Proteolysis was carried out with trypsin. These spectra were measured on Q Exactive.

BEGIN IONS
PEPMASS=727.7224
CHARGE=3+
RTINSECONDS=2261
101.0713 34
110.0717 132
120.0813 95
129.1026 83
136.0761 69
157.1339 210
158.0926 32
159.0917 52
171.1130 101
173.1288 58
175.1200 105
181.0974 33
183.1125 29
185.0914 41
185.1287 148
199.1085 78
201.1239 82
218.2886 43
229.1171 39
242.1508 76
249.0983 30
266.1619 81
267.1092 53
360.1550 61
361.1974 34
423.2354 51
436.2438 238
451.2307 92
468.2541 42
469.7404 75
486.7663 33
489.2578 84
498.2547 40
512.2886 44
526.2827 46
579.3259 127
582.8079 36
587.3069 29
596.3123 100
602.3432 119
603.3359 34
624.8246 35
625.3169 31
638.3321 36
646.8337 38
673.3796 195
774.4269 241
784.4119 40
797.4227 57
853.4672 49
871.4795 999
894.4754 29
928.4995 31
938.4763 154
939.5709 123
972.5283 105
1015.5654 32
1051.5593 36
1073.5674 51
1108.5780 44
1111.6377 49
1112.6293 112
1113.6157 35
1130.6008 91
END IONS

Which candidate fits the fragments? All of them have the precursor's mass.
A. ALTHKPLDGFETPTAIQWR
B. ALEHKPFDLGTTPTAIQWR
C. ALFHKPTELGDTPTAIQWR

Which one? B, ALEHKPFDLGTTPTAIQWR. Tally of matched b and y ions: 13 for A, 20 for B and 11 for C.

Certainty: 0.99
Peak assignments: imm Q at 101.0713, imm H at 110.0717, imm F at 120.0813, a2 at 157.1339, y1-NH3 at 158.0926, imm W at 159.0917, internal-LG at 171.1130, y1 at 175.1200, internal-TP-H2O at 181.0974, b2 at 185.1287, internal-TP at 199.1085, internal-DL-CO at 201.1239, internal-DL at 229.1171, internal-IQ at 242.1508, internal-EH-H2O at 249.0983, internal-HK at 266.1619, internal-EH at 267.1092, internal-PFD at 360.1550, y2 at 361.1974, a4 at 423.2354, y7 2+ at 436.2438, b4 at 451.2307, b8 2+ at 469.7404, y8 2+ at 486.7663, y3 at 489.2578, b9 2+ at 526.2827, b5 at 579.3259, b11-H2O 2+ at 596.3123, y4 at 602.3432, b12-H2O 2+ at 646.8337, y5 at 673.3796, y6 at 774.4269, y7-H2O at 853.4672, y7 at 871.4795, b8 at 938.4763, y8 at 972.5283, b9 at 1051.5593, y9 at 1073.5674, b10 at 1108.5780, y10 at 1130.6008